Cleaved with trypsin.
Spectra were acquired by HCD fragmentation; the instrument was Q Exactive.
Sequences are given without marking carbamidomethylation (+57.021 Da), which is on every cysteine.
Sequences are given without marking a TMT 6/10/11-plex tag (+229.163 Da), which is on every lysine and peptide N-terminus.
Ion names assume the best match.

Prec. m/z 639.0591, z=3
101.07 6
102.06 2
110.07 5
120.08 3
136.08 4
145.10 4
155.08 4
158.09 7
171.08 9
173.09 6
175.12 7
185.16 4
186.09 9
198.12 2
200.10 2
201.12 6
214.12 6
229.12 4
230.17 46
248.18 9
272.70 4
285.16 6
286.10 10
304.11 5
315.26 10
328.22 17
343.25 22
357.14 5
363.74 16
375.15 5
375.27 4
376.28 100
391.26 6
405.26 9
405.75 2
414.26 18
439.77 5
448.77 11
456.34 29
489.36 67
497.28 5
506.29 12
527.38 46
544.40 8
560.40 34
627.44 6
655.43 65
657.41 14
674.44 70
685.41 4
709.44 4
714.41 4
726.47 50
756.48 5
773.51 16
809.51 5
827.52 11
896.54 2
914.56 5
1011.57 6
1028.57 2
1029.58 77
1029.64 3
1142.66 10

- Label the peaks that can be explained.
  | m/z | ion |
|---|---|
| 376.28 | y1 |
| 1029.58 | b8 |
| 674.44 | y4 |
| 489.36 | y2 |
| 655.43 | b4 |
| 726.47 | b5 |
| 230.17 | intact tag |
| 527.38 | b3 |
| 560.40 | y3 |
| 456.34 | b2 |
| 343.25 | b1 |
| 773.51 | y5 |
| 657.41 | y4-NH3 |
| 827.52 | b6 |
| 315.26 | a1 |
| 286.10 | int TSD-H2O |
| 1142.66 | b9 |
| 186.09 | int NA |
| 158.09 | int NA-CO |
| 101.07 | imm(Q) |
| 173.09 | int AT |
| 627.44 | a4 |
| 201.12 | int DL-CO |
| 285.16 | int VNA |
| 1011.57 | b8-H2O |
| 214.12 | int VN |
| 914.56 | b7 |
| 304.11 | int TSD |
| 375.15 | int ATSD |
| 756.48 | y5-NH3 |
| 809.51 | b6-H2O |
| 709.44 | b5-NH3 |
| 145.10 | int AT-CO |
| 155.08 | int AT-H2O |
| 229.12 | int DL |
| 200.10 | int AQ |
| 896.54 | b7-H2O |

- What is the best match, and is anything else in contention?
  1) ILAQATSDLVNAIK (0.99)

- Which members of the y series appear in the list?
  y1, y2, y3, y4 and y5.

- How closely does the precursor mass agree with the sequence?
  0.0 ppm, based on a calculated m/z of 639.0591.

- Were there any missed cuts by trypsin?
  None.

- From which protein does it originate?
  Talin-1 (Tln1, P26039), residues 828 to 841.